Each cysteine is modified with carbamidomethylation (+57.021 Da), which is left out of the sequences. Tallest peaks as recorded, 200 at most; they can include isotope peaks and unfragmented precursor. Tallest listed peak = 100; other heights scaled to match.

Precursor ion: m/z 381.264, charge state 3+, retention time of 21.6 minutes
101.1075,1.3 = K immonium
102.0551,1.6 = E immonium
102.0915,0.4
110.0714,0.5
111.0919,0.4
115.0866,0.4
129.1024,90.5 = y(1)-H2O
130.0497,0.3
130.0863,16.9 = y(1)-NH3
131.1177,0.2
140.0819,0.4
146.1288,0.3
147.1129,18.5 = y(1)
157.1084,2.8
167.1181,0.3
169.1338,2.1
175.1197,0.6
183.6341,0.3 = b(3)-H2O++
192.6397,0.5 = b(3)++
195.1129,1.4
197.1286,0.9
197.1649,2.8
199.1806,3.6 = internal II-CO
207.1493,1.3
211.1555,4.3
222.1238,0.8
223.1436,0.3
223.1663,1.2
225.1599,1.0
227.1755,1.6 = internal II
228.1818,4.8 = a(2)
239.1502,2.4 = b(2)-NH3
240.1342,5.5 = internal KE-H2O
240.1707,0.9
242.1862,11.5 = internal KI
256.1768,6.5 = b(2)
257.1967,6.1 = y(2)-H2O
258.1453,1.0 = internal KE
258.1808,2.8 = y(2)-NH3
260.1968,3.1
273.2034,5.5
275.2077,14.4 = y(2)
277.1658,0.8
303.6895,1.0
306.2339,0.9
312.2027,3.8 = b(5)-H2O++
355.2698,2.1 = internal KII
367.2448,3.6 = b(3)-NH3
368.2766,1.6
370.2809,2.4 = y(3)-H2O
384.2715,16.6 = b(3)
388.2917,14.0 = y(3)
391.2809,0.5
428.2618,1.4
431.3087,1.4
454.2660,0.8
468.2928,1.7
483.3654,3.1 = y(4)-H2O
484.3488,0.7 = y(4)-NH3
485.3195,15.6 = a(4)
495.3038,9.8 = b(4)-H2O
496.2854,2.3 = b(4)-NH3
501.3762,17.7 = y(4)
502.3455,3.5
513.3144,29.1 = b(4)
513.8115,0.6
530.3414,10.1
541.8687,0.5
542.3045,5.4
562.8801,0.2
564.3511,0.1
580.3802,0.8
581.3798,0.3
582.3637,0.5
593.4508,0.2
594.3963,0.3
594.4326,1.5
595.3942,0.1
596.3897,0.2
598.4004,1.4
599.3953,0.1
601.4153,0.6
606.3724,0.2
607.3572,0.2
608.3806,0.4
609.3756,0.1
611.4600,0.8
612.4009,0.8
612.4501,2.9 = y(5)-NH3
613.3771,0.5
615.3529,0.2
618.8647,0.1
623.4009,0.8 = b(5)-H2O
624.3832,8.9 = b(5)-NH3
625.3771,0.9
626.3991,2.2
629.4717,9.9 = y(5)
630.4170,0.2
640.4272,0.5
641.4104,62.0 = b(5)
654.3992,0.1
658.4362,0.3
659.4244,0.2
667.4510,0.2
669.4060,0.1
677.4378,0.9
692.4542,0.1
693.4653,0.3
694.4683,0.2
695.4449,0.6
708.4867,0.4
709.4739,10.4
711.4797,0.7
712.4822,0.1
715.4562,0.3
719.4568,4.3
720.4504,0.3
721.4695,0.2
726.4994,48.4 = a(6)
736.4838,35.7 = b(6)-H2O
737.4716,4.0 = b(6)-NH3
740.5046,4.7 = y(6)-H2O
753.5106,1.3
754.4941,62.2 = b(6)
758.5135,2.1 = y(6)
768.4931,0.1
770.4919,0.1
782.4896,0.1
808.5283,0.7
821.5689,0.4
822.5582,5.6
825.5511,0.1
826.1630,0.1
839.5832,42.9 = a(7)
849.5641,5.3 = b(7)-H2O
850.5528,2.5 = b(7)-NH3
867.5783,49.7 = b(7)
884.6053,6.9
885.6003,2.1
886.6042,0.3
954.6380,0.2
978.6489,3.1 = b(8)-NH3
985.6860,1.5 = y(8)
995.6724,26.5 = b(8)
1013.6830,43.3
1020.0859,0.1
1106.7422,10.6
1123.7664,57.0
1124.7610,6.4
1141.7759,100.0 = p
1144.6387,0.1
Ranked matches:
1) RVKEKIIKK - 99%
Calculated mass: 1140.7707 Da
Share of listed intensity explained: 77%
Bond coverage: 8 of 8
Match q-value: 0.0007
Protein's organism: Homo sapiens
Stretches of unproven order: none

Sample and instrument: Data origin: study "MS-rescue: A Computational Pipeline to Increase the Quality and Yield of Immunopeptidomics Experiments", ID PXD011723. Species sampled: Homo sapiens. Detergent lysis, W6/32 anti-HLA class I immunoprecipitation, acid elution, reversed-phase prefractionation pooled into two fractions (odd/even), nano-UPLC-MS/MS on Orbitrap Fusion Lumos, unspecific cleavage, label-free. Conditions of this sample: strain: Jurkat; material: cells; health: T-cell acute lymphoblastic leukemia; treatment: lysis with Triton X-100; dose: 0.113% (w/v); detergent concentration: high relative to critical micelle concentration; extract: HLA class I immunoprecipitation (W6/32); fraction: pooled odd fractions. Measurement was carried out with no protease digestion. Measured on Orbitrap Fusion Lumos.